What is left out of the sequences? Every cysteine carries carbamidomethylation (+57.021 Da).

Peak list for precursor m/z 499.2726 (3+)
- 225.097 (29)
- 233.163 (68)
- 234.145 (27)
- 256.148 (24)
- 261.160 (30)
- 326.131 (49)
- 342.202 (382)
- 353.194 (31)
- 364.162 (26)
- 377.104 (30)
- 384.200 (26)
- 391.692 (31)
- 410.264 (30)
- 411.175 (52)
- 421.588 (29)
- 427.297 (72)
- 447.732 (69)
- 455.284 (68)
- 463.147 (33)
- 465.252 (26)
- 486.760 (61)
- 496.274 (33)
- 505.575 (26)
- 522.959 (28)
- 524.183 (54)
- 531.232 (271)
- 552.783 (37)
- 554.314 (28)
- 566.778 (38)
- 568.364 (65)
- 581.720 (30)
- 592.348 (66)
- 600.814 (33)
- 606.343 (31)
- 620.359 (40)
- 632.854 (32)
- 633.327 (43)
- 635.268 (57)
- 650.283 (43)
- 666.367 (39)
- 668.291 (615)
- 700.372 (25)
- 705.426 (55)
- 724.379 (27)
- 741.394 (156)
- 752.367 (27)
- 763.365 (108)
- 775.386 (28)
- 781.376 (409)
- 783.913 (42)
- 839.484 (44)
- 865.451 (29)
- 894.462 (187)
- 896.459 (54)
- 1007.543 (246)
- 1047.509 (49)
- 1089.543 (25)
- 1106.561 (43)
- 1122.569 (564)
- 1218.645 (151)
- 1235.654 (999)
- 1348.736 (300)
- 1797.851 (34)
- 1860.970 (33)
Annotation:
- y2, 234.15
- y4, 531.23
- y5, 668.29
- y6, 781.38
- y7, 894.46
- y7(2+), 447.73
- y8, 1007.54
- y9, 1122.57
- y10, 1235.65
- y11, 1348.74
- b2, 261.16
- y3-H2O, 353.19
- y5-H2O, 650.28
- y6-H2O, 763.37
- y9-H2O(2+), 552.78
- a2, 233.16
- int HS, 225.10
- int IID, 342.20
- int IIDL, 455.28
Match: FIIDLLLHCHSK (prob. 99%)
Monoisotopic mass: 1494.8017 Da; Precursor error: -3.8 ppm; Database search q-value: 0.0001; Protein match: Ubiquitin carboxyl-terminal hydrolase 9X (Usp9x, P70398); Residues: 1315-1326; Protein's organism: Mus musculus; Observed mass: 1494.796 Da; Peptide ends: one end was not made by the enzyme; Residues whose order the peaks leave open: C9-H10, S11-K12

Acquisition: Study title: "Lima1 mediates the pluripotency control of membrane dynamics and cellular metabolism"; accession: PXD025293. The specimen is from Mus musculus. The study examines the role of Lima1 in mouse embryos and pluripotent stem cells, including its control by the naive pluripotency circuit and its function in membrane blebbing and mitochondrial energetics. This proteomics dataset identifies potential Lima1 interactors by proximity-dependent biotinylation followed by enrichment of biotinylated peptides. Sample conditions: treatment: proximity-dependent biotinylation of Lima1 interactors; extract: anti-biotin antibody enrichment of biotinylated peptides. For digestion, trypsin was used. MS instrument: timsTOF Pro. Note that fragments of known charge are reported as if singly charged.